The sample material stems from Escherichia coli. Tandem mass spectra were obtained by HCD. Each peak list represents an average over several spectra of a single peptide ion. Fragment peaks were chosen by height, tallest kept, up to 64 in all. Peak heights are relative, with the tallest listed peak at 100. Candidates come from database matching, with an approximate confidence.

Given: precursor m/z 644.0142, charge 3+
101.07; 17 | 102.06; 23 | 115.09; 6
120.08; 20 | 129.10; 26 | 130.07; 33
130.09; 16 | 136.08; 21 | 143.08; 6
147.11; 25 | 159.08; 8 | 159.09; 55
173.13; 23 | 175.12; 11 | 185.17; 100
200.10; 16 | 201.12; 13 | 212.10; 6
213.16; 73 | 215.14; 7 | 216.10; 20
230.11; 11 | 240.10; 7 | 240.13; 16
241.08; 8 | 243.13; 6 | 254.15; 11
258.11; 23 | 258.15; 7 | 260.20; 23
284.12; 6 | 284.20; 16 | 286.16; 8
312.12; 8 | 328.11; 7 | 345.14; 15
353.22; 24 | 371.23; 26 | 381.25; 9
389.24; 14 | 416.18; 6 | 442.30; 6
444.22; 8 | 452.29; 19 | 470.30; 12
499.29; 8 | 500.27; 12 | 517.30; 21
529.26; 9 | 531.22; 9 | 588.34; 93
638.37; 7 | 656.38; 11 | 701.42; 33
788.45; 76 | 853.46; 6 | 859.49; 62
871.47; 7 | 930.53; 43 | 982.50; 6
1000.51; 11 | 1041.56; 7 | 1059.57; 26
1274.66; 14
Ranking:
* VLASVWSQEAASIAQEIK 99%
PTMs: none
Calculated mass: 1929.0207 Da
Order taken from the database: V1-L2, S7-Q8
Marked peaks:
mz,ion
185.17,a(2)
588.34,y(5)
788.45,y(7)
213.16,b(2)
859.49,y(8)
159.09,Imm-W
930.53,y(9)
701.42,y(6)
129.10,y(1)-H2O
1059.57,y(10)
371.23,b(4)
147.11,y(1)
353.22,b(4)-H2O
102.06,Imm-E
258.11,internal-QE
260.20,y(2)
173.13,internal-SI-CO
517.30,y(4)
216.10,internal-SQ
452.29,b(5)-H2O
101.07,Imm-Q
284.20,b(3)
240.13,internal-ASV-H2O
130.09,y(1)-NH3
200.10,internal-AQ
345.14,internal-SQE
1274.66,y(12)
389.24,y(3)
201.12,internal-SI
500.27,y(4)-NH3
470.30,b(5)
230.11,internal-AAS
1000.51,b(9)
656.38,b(6)
531.22,internal-WSQE
286.16,y(5)-NH3^2
444.22,internal-ASVW
159.08,internal-AS
499.29,y(4)-H2O
215.14,internal-EI-CO
638.37,b(6)-H2O
258.15,internal-ASV
1041.56,y(10)-H2O
240.10,internal-QE-H2O
871.47,b(8)
115.09,internal-AA-CO
143.08,internal-AA
212.10,internal-AAS-H2O
853.46,b(8)-H2O
243.13,internal-EI
982.50,b(9)-H2O
416.18,internal-SQEA
442.30,a(5)